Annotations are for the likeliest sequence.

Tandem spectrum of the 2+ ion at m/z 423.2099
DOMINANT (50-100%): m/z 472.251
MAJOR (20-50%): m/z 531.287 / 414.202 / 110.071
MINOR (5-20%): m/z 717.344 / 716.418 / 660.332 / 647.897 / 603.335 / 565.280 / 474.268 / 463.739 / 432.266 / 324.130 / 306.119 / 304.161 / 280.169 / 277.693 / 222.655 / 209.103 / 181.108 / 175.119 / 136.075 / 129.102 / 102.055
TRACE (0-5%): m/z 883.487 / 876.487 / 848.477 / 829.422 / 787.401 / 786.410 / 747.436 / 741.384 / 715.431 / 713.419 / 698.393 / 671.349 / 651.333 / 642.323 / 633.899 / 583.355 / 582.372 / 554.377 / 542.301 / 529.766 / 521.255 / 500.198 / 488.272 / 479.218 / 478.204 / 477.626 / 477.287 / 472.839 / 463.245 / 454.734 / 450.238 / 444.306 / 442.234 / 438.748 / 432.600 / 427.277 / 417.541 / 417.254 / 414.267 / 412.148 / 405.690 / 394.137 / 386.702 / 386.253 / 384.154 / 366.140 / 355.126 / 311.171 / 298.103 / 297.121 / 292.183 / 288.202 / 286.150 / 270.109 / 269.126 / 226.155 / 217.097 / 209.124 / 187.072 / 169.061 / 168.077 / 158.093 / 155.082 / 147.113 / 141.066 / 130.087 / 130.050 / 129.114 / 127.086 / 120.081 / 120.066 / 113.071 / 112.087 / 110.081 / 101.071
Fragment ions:
175.119 y1
304.161 y2
474.268 y4
531.287 y5
660.332 y6
717.344 y7
286.150 y2-H2O
642.323 y6-H2O
168.077 b2-H2O
169.061 b2-NH3
297.121 b3-H2O
298.103 b3-NH3
355.126 b4-NH3
412.148 b5-NH3
101.071 a1
158.093 a2
414.202 precursor-H2O++
102.055 E immonium
112.087 R-NH3 immonium
129.114 R immonium
Interpretation: QGEGGIER
Posterior probability: 0.99
Modifications: none | Precursor mass error: +1.6 ppm | Cleavages seen: 6 of 7 | Protein match: Phosphate transporter (Amuc_1634, B2UM10) | Protein's organism: Akkermansia muciniphila

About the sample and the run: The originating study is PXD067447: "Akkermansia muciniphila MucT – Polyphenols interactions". The specimen is from Akkermansia muciniphila ATCC BAA-835. Cleavage enzyme: trypsin. For these measurements the instrument was Orbitrap Exploris 480 and fragmentation was done by HCD.